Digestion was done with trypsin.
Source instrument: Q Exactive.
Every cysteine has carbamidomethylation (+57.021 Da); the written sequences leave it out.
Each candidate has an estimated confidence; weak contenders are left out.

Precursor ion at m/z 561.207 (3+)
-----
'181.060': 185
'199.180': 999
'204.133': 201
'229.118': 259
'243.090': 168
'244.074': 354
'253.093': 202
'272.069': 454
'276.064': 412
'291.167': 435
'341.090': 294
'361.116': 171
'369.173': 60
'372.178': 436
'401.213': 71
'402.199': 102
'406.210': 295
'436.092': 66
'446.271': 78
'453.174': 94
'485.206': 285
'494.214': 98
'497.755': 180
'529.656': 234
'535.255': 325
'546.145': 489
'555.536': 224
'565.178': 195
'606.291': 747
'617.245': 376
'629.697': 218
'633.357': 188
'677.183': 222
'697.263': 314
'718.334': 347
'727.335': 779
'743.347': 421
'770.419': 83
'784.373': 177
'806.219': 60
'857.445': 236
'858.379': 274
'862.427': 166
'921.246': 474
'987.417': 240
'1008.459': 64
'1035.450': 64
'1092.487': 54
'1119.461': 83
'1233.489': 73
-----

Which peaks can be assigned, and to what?
406.210 y3+ +CVK | 535.255 y4+ +E | 606.291 y5+ +A | 743.347 y6+ +H | 372.178 y6++ | 858.379 y7+ +D | 987.417 y8+ +E | 494.214 y8++ | 1233.489 y10+ +DM | 617.245 y10++ | 697.263 y11++ +C | 485.206 y8-H2O++ | 272.069 b2-NH3+ | 546.145 b4-H2O+ | 677.183 b5-H2O+ | 806.219 b6-H2O+ | 921.246 b7-H2O+ | 529.656 b8-H2O++ | 565.178 b9-H2O++ | 629.697 b10-H2O++ | 555.536 p-NH3+++ | 253.093 internal-DH | 276.064 internal-CD | 361.116 internal-AEC | 436.092 internal-CCD | 453.174 internal-EDHA

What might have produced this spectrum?
#1 QCCDMEDHAECVK [0.99]

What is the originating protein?
Albumin 1 (alb1, P21848), residues 379 to 391 (not unique: other genes encoding it, 1).

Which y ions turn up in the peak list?
y3, y4, y5, y6, y7, y8, y10 and y11.

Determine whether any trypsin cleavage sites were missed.
It has none.